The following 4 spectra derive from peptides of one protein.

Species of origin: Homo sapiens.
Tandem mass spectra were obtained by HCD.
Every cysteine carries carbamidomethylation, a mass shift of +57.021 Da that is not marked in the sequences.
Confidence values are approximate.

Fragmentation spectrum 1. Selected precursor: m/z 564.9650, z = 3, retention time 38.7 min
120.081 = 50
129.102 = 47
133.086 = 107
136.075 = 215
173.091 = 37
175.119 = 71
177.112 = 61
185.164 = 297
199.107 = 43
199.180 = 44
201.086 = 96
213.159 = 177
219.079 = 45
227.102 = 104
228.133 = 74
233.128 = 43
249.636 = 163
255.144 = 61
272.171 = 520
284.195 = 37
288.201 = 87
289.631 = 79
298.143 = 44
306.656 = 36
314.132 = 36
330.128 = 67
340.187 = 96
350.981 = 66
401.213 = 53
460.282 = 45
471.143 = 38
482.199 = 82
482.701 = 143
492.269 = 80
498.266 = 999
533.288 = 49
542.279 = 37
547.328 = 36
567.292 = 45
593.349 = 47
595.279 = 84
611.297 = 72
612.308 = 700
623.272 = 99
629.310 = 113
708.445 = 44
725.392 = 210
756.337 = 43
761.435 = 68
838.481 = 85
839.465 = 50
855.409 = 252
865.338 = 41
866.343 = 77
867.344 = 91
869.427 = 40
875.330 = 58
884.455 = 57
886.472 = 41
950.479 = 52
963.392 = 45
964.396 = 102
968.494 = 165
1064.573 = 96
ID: LVAEESPELLNPEPR
Certainty: 0.99
What each peak is:
mz,ion
175.12,y1
272.17,y2
401.21,y3
498.27,y4
249.64,y4²⁺
612.31,y5
306.66,y5²⁺
725.39,y6
838.48,y7
1064.57,y9
213.16,b2
284.20,b3
542.28,b5
629.31,b6
855.41,b8
968.49,b9
255.14,y2-NH3
595.28,y5-NH3
298.14,y5-NH3²⁺
567.29,y10-H2O²⁺
611.30,b6-H2O
950.48,b9-H2O
185.16,a2
173.09,AE-CO internal
199.11,PE-CO internal
201.09,AE internal
227.10,PE internal
228.13,LN internal
314.13,ESP internal
330.13,AEE internal
340.19,PEL internal

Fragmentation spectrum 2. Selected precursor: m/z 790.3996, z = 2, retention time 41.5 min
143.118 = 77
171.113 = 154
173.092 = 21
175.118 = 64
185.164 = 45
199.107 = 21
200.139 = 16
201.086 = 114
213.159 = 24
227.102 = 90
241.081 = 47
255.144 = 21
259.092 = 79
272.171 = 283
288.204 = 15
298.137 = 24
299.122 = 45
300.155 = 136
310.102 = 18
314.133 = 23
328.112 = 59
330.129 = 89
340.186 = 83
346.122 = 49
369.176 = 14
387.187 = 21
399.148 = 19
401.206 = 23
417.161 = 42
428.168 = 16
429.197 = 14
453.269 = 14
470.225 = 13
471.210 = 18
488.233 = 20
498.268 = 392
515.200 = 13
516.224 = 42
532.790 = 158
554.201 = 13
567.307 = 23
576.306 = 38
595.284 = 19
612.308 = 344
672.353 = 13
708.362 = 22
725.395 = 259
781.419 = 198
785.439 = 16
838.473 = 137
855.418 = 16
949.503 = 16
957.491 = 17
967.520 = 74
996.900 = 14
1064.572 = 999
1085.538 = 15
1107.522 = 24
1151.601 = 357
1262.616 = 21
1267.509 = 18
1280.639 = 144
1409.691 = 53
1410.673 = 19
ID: VAEESPELLNPEPR
Certainty: 0.99
What each peak is:
mz,ion
175.12,y1
272.17,y2
498.27,y4
612.31,y5
725.40,y6
838.47,y7
967.52,y8
1064.57,y9
532.79,y9²⁺
1151.60,y10
576.31,y10²⁺
1280.64,y11
1409.69,y12
171.11,b2
300.16,b3
429.20,b4
516.22,b5
855.42,b8
255.14,y2-NH3
708.36,y6-NH3
949.50,y8-H2O
567.31,y10-H2O²⁺
143.12,a2
488.23,a5
173.09,AE-CO internal
199.11,PE-CO internal
201.09,AE internal
227.10,PE internal
241.08,EE-H2O internal
259.09,EE internal
314.13,ESP internal
328.11,EES-H2O internal
330.13,AEE internal
340.19,PEL internal
346.12,EES internal
417.16,AEES internal
453.27,PELL internal

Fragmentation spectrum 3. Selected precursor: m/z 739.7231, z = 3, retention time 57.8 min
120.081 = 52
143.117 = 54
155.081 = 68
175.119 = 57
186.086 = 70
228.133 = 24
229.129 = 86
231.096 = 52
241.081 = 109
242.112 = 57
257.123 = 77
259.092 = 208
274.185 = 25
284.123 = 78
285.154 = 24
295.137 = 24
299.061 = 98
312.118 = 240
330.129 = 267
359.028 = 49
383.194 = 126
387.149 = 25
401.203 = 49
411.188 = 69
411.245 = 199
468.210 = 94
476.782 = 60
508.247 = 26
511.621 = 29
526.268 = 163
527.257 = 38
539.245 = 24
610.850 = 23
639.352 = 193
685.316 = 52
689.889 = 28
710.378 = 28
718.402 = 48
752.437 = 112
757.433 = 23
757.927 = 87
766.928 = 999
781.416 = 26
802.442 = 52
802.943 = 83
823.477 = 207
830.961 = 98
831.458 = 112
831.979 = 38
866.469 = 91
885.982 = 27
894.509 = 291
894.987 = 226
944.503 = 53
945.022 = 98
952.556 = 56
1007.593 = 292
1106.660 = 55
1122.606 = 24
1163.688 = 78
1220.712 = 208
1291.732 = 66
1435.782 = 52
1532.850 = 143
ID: EEAVGAGAPGSAGGVLAALLDHVR
Certainty: 0.99
What each peak is:
mz,ion
175.12,y1
274.19,y2
411.25,y3
526.27,y4
639.35,y5
752.44,y6
823.48,y7
894.51,y8
1007.59,y9
1106.66,y10
1163.69,y11
1220.71,y12
610.85,y12²⁺
1291.73,y13
689.89,y14²⁺
1435.78,y15
718.40,y15²⁺
1532.85,y16
766.93,y16²⁺
802.44,y17²⁺
830.96,y18²⁺
866.47,y19²⁺
894.99,y20²⁺
259.09,b2
330.13,b3
685.32,b8
757.93,y16-H2O²⁺
885.98,y20-H2O²⁺
241.08,b2-H2O
312.12,b3-H2O
411.19,b4-H2O
468.21,b5-H2O
539.25,b6-H2O
231.10,a2
155.08,PG internal
186.09,GAG internal
228.13,AVG internal
242.11,PGS internal
257.12,GAGA internal
285.15,VGAG internal
802.94,y17²⁺+i
831.46,y18²⁺+i

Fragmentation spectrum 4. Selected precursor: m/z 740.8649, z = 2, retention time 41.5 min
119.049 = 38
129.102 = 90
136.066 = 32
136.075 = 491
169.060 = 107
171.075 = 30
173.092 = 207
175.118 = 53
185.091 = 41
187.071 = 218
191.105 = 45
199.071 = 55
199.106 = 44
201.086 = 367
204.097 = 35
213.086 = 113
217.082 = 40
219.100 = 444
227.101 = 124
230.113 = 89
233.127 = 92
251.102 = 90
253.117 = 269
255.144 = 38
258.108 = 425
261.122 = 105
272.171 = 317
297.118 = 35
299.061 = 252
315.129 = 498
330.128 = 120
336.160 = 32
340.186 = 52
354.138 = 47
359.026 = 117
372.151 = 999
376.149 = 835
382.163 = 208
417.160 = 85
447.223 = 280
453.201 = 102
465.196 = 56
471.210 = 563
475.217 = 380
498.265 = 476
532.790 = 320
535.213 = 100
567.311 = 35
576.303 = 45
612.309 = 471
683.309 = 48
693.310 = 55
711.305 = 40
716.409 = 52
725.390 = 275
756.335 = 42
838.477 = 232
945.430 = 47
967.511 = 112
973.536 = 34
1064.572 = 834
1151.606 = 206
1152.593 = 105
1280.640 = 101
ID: AEESPELLNPEPR
Certainty: 0.99
What each peak is:
mz,ion
175.12,y1
272.17,y2
498.27,y4
612.31,y5
725.39,y6
838.48,y7
967.51,y8
1064.57,y9
532.79,y9²⁺
1151.61,y10
576.30,y10²⁺
1280.64,y11
201.09,b2
330.13,b3
417.16,b4
756.34,b7
255.14,y2-NH3
173.09,a2
340.19,PEL internal
567.31,PELLN internal

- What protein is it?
  Zinc transporter ZIP4 (SLC39A4, Q6P5W5).

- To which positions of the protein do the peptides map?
  EEAVGAGAPGSAGGVLAALLDHVR (168-191), LVAEESPELLNPEPR (473-487), VAEESPELLNPEPR (474-487), AEESPELLNPEPR (475-487).

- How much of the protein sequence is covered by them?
  Of the 647 residues in the protein, the peptides cover 39, or 6%.